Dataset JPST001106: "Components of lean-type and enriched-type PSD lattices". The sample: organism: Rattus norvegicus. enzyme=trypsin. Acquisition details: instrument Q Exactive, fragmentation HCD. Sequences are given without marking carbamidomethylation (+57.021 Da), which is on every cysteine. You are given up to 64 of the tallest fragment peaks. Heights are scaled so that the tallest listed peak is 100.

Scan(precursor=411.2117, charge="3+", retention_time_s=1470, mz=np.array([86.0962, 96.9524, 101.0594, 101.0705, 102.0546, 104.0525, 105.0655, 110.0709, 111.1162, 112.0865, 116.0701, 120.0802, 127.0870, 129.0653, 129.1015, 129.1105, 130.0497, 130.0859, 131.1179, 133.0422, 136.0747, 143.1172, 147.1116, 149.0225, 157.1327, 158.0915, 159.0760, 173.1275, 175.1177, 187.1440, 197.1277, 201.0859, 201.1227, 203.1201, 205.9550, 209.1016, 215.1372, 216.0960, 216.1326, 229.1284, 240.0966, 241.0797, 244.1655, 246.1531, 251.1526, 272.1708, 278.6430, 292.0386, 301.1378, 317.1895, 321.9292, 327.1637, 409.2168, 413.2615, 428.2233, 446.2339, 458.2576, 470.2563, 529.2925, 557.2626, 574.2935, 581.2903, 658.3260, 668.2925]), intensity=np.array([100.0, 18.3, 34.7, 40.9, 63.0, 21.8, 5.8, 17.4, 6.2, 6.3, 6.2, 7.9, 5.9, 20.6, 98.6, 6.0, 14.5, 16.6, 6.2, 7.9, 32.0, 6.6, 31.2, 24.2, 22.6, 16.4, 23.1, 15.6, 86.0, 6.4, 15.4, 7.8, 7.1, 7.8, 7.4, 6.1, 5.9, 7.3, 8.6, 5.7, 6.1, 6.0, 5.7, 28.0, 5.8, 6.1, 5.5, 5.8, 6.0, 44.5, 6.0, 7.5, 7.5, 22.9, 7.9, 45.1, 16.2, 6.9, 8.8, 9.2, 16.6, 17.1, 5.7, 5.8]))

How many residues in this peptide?
It contains 11 residues.

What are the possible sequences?
SKELAEQEAAR
Conf.: very strong, 98%

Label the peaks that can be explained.
y1 at 175.12, y2 at 246.15, y3 at 317.19, y4 at 446.23, y5 at 574.29, b2 at 216.13, b4 at 458.26, b5 at 529.29, b6 at 658.33, y1-NH3 at 158.09, y2-NH3 at 229.13, y4-H2O at 428.22, y5-NH3 at 557.26, y5-H2O(2+) at 278.64, b3-H2O at 327.16, imm. L/I at 86.10, imm. Q at 101.07, imm. E at 102.05, imm. R-NH3 at 112.09